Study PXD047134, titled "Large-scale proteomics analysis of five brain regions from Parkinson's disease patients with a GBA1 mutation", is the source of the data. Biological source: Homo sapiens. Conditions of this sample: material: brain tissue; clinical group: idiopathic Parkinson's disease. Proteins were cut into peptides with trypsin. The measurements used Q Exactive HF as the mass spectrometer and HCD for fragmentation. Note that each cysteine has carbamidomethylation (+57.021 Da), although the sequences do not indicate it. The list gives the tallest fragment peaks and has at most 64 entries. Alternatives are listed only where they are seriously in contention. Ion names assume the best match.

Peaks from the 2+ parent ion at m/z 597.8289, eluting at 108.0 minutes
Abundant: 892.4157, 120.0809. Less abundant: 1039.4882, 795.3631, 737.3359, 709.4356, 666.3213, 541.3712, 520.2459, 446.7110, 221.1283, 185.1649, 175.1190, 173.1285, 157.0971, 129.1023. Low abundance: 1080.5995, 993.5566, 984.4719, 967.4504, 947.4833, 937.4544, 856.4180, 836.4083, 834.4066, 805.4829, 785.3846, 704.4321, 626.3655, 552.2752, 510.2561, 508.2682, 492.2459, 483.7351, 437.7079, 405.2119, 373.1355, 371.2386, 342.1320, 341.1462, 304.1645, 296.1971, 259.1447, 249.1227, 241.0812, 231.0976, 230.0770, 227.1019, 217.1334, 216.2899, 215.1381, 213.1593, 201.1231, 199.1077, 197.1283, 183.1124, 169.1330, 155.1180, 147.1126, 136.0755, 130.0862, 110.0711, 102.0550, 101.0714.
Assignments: y6 at 709.44, y1 at 175.12, b2-H2O at 241.08, immonium Q at 101.07, b3 at 373.14, y7-NH3 at 805.48, a2 at 231.10, y3 at 371.24
Possible sequences:
1. [+42.0106]-TDNIPLQPVR	0.90
Modifications: acetylation on the N-terminus
Theoretical neutral mass: 1193.6404 Da
Precursor mass error: +2.4 ppm
Bonds covered: 4 of 9
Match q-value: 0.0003
Taxon: Homo sapiens
Precursor neutral mass: 1193.643 Da
Likely interfering peptide: GVFPENFTER [z=2] - b2 at 157.10, b3 at 304.16, y3 at 405.21, y4 at 552.28, y5 at 666.32, y6 at 795.36, b8 at 892.42, y8 at 1039.49